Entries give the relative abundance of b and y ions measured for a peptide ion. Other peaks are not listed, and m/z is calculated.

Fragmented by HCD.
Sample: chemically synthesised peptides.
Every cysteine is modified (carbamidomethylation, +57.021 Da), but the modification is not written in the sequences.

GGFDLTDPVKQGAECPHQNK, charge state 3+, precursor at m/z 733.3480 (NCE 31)
mz[115.050]=1.0 [b2] mz[147.113]=8.0 [y1] mz[261.156]=10.0 [y2] mz[262.119]=16.0 [b3] mz[312.167]=9.0 [y5^2+]
mz[377.146]=44.0 [b4] mz[392.182]=2.0 [y6^2+] mz[456.703]=2.0 [y7^2+] mz[490.230]=12.0 [b5] mz[526.273]=9.0 [y4]
mz[591.277]=8.0 [b6] mz[608.304]=2.0 [b12^2+] mz[623.326]=35.0 [y5] mz[648.809]=23.0 [y11^2+] mz[698.344]=3.0 [y12^2+]
mz[706.304]=7.0 [b7] mz[746.870]=100.0 [y13^2+] mz[783.357]=15.0 [y6] mz[804.383]=29.0 [y14^2+] mz[854.907]=55.0 [y15^2+]
mz[902.425]=10.0 [b9] mz[911.449]=28.0 [y16^2+] mz[912.399]=17.0 [y7] mz[968.963]=37.0 [y17^2+] mz[969.444]=40.0 [b18^2+]
mz[1040.458]=26.0 [y9] mz[1042.497]=3.0 [y18^2+] mz[1168.516]=13.0 [y10] mz[1296.611]=10.0 [y11]

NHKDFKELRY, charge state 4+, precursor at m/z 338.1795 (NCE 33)
mz[182.081]=12.0 [y1] mz[248.119]=5.0 [b4^2+] mz[252.109]=21.0 [b2] mz[338.182]=99.0 [y2] mz[354.706]=12.0 [y5^2+]
mz[428.240]=9.0 [y6^2+] mz[451.266]=89.0 [y3] mz[495.231]=6.0 [b4] mz[580.309]=100.0 [y4] mz[708.404]=26.0 [y5]
mz[855.472]=4.0 [y6]

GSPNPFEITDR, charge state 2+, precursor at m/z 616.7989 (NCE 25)
mz[145.061]=1.0 [b2] mz[175.119]=1.0 [y1] mz[356.156]=4.0 [b4] mz[391.194]=3.0 [y3] mz[439.224]=8.0 [y7^2+]
mz[496.246]=2.0 [y8^2+] mz[504.278]=3.0 [y4] mz[544.772]=100.0 [y9^2+] mz[588.288]=2.0 [y10^2+] mz[633.320]=3.0 [y5]
mz[780.389]=2.0 [y6] mz[877.441]=29.0 [y7] mz[991.484]=3.0 [y8] mz[1088.537]=2.0 [y9]

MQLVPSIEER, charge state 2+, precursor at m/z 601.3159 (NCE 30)
mz[175.119]=2.0 [y1] mz[260.106]=46.0 [b2] mz[304.162]=2.0 [y2] mz[365.690]=4.0 [y6^2+] mz[373.190]=44.0 [b3]
mz[472.259]=5.0 [b4] mz[633.320]=1.0 [y5] mz[730.373]=100.0 [y6] mz[829.441]=18.0 [y7] mz[942.525]=37.0 [y8]

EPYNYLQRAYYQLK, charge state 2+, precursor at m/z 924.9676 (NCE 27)
mz[147.113]=11.1 [y1] mz[260.197]=22.2 [y2] mz[388.255]=11.1 [y3] mz[551.319]=22.2 [y4] mz[795.373]=33.3 [b12^2+]
mz[811.920]=11.1 [y12^2+] mz[851.915]=22.2 [b13^2+] mz[860.446]=100.0 [y13^2+] mz[1298.616]=11.1 [b10]

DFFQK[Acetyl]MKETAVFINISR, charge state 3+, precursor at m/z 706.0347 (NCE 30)
mz[175.119]=5.0 [y1] mz[262.151]=5.0 [y2] mz[263.103]=24.0 [b2] mz[375.219]=8.0 [y6^2+] mz[484.239]=4.0 [b7^2+]
mz[489.278]=54.0 [y4] mz[548.760]=6.0 [b8^2+] mz[602.362]=72.0 [y5] mz[634.803]=14.0 [b10^2+] mz[684.337]=5.0 [b11^2+]
mz[708.335]=21.0 [b5] mz[749.430]=100.0 [y6] mz[789.937]=21.0 [y13^2+] mz[848.499]=37.0 [y7] mz[853.967]=6.0 [y14^2+]
mz[919.536]=19.0 [y8] mz[927.501]=42.0 [y15^2+] mz[1001.035]=6.0 [y16^2+] mz[1020.584]=7.0 [y9] mz[1096.513]=5.0 [b8]
mz[1197.561]=6.0 [b9] mz[1268.598]=17.0 [b10]